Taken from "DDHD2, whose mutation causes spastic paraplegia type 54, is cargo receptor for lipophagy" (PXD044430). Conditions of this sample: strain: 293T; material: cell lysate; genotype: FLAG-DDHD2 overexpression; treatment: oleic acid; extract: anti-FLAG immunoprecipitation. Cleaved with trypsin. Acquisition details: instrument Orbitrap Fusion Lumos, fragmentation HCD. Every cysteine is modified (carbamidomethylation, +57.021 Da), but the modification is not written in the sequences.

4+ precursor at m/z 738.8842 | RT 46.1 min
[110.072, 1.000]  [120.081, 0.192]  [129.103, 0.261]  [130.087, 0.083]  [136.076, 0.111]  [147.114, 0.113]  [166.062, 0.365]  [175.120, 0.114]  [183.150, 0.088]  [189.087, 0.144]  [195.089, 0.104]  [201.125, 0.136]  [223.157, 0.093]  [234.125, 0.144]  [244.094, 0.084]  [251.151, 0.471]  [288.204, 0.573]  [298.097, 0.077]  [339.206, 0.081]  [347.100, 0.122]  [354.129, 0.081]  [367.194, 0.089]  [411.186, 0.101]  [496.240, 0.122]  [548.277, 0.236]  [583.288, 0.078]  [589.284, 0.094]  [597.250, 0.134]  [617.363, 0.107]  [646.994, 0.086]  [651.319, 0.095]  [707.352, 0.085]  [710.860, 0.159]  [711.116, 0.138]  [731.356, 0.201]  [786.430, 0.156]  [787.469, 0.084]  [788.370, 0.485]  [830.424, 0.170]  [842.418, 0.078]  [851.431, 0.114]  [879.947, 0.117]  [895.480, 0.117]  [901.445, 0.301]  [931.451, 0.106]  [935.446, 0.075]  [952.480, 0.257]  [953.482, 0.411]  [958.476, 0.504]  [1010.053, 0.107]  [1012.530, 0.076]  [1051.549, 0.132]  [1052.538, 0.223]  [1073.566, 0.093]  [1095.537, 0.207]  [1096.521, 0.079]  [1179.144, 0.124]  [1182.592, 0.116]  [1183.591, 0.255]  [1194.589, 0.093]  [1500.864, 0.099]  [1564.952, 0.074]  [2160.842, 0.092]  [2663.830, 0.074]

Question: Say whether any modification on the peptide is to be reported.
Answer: Modifications to report: none.

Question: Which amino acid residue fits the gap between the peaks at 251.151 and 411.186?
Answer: Delta = 160.035; match: cysteine (C) with carbamidomethylation (residue mass 160.031).

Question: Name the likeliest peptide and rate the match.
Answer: IHCGEPLQIDHLVFVVHGIGPACDLR
Confidence: near certain

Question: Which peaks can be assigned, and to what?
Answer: 110.072 (H immonium); 120.081 (F immonium); 175.120 (y1); 195.089 (internal HG); 223.157 (a2); 251.151 (b2); 288.204 (y2); 298.097 (internal HC); 339.206 (internal PLQ); 347.100 (internal CGE); 411.186 (b3); 548.277 (y10^2); 589.284 (y11-NH3^2); 597.250 (b5); 707.352 (b12^2); 731.356 (y6); 788.370 (y7); 830.424 (b14^2); 879.947 (b15^2); 895.480 (y16^2); 901.445 (y8); 935.446 (b8); 958.476 (y9); 1073.566 (y19^2); 1095.537 (y10); 1194.589 (y11)

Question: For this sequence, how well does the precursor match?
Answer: The theoretical value, m/z 738.8797, yields a relative error of +6.0 ppm.

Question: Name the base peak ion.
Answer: At m/z 110.072: H immonium, corresponding to the immonium ion of histidine.

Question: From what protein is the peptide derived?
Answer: Triacylglycerol hydrolase DDHD2 (DDHD2, O94830), residues 205 to 230.

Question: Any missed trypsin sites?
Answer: The peptide contains none.